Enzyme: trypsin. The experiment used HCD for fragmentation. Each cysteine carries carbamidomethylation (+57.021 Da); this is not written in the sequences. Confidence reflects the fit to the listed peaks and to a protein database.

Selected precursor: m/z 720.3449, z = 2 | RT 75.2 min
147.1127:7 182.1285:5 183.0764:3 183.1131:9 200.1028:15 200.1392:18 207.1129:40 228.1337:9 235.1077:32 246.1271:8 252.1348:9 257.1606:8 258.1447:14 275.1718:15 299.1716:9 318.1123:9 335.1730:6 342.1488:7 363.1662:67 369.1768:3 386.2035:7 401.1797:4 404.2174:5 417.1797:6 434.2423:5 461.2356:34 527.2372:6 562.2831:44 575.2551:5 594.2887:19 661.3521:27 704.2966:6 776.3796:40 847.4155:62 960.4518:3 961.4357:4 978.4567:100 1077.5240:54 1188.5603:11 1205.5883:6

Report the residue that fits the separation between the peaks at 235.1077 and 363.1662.
Observed 128.0585, residue mass 128.0586, matched to glutamine (Q).

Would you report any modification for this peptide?
The answer is no.

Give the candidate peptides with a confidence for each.
#1 YAQVMADVTGEQK 99%

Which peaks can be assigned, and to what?
y9 (978.4567); b3 (363.1662); y8 (847.4155); y10 (1077.5240); y5 (562.2831); a2 (207.1129); y7 (776.3796); y4 (461.2356); b2 (235.1077); y6 (661.3521); y11-H2O 2+ (594.2887); internal-QV-CO (200.1392); y2 (275.1718); internal-AQ (200.1028); y2-NH3 (258.1447); y11-NH3 (1188.5603); internal-AQV (299.1716); internal-MAD (318.1123); internal-QV (228.1337); y2-H2O (257.1606); y3-H2O (386.2035); y1 (147.1127); internal-VMAD (417.1797); a3 (335.1730); y11 (1205.5883); y3 (404.2174); y9-H2O (960.4518)

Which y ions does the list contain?
y1, y2, y3, y4, y5, y6, y7, y8, y9, y10 and y11.